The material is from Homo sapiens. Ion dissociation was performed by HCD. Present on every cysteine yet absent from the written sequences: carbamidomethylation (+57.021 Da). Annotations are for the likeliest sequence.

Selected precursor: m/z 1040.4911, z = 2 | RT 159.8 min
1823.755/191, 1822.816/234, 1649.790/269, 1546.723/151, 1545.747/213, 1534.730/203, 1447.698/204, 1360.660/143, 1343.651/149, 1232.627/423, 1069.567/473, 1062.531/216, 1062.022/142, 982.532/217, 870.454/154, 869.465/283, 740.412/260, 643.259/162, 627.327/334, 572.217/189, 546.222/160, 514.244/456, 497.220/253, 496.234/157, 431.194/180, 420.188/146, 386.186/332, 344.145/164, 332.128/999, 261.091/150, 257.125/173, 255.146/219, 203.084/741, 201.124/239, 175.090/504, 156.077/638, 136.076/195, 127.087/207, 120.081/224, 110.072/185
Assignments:
m/z 156.077: y1 +H
m/z 255.146: y2 +V
m/z 386.186: y3 +M
m/z 514.244: y4 +Q
m/z 627.327: y5 +I
m/z 740.412: y6 +L
m/z 869.465: y7 +E
m/z 982.532: y8 +L
m/z 1069.567: y9 +S
m/z 1232.627: y10 +Y
m/z 1649.790: y14
m/z 203.084: b2 +AM
m/z 332.128: b3 +E
m/z 431.194: b4 +V
m/z 546.222: b5 +D
m/z 496.234: y4-18
m/z 497.220: y4-17
m/z 1343.651: y11-17
m/z 175.090: a2
m/z 201.124: SL internal
m/z 261.091: ME internal
m/z 344.145: EVD internal
m/z 110.072: imm H
m/z 136.076: imm Y
Candidate: AMEVDSSQYSLELIQMVH
Probability correct: 99%
Modifications: none; Monoisotopic mass: 2078.9653 Da; Precursor mass error: +1.1 ppm; Share of listed intensity explained: 73%; Species: Homo sapiens; Measured neutral mass: 2078.968 Da